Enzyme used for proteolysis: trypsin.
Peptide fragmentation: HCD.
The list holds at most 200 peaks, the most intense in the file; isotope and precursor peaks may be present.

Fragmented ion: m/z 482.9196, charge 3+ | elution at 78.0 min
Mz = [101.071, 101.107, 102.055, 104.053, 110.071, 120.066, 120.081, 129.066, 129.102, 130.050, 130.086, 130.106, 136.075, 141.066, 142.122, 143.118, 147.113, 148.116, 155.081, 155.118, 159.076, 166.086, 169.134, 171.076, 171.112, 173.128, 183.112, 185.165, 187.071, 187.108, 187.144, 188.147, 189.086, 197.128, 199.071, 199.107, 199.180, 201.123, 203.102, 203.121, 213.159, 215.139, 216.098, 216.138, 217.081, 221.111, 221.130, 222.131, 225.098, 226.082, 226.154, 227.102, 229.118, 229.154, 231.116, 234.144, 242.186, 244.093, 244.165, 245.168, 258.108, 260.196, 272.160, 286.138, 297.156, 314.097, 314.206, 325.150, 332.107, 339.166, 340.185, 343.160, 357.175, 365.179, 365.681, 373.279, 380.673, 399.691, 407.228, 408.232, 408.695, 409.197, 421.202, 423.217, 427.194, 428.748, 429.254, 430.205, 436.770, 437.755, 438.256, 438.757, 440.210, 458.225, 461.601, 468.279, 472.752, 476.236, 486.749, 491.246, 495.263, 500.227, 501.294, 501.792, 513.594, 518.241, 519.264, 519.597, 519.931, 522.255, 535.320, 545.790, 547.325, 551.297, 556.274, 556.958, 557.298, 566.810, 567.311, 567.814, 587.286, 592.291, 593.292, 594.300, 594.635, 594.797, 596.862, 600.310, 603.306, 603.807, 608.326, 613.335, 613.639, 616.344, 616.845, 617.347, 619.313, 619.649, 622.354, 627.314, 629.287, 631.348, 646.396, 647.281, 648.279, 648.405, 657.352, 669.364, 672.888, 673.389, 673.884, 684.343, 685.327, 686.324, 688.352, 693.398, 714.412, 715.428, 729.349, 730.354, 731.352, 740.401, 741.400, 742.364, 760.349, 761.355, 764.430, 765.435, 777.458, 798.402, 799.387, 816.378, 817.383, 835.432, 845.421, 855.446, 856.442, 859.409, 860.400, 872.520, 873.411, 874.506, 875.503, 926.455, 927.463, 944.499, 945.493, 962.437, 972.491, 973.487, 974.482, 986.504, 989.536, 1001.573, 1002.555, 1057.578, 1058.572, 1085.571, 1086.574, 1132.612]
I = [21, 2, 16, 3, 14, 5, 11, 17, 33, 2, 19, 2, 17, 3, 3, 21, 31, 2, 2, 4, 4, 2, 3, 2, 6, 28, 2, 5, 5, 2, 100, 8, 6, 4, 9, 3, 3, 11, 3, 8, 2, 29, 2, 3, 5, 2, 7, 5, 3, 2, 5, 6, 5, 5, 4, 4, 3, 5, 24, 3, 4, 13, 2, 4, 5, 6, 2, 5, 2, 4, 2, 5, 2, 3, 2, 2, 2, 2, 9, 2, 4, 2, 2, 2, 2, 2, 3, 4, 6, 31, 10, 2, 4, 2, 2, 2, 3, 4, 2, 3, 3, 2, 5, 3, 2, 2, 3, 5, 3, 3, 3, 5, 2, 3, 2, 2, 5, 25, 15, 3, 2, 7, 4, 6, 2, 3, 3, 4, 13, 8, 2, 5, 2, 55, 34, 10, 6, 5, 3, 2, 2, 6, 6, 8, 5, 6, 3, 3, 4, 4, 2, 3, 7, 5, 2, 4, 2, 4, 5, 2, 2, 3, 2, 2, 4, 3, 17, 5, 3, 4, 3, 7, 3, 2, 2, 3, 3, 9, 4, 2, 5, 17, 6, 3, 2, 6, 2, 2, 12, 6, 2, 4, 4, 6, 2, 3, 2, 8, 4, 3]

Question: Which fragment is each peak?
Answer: y1 (147.113), y2 (244.165), y3 (407.228), y4 (535.320), y5 (648.405), y7 (874.506), y7 2+ (437.755), y8 (989.536), y8 2+ (495.263), y9 2+ (545.790), y10 2+ (603.306), y12 2+ (688.352), b2 (129.066), b4 (357.175), b5 (458.225), y1-H2O (129.102), y1-NH3 (130.086), y2-H2O (226.154), y7-H2O 2+ (428.748), y10-H2O 2+ (594.300), b4-H2O (339.166), b5-H2O (440.210), a2 (101.071), int(GID) (286.138), int(DTD-H2O) (314.097), int(DTD) (332.107), int(PEL) (340.185), int(PELK) (468.279), int(PELKY) (631.348), immonium K (101.107), immonium E (102.055), immonium Y (136.075), y1-H2O isotope (130.106), y1 isotope (148.116), y2 isotope (245.168), y3 isotope (408.232), y7 2+ isotope (438.256), y7 2+ 2nd isotope (438.757), y10-H2O 2+ isotope (594.797), y10 2+ isotope (603.807), y7 isotope (875.503)

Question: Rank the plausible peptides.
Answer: AGIDTDPELKYPK (prob. 99%)

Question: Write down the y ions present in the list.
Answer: y1, y2, y3, y4, y5, y7, y8, y9, y10 and y12.

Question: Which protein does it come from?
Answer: Cytoplasmic polyadenylation element-binding protein 2 (CPEB2, Q7Z5Q1), residues 470 to 482 (shared; other genes: 2).

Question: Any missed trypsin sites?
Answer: 1: after K10.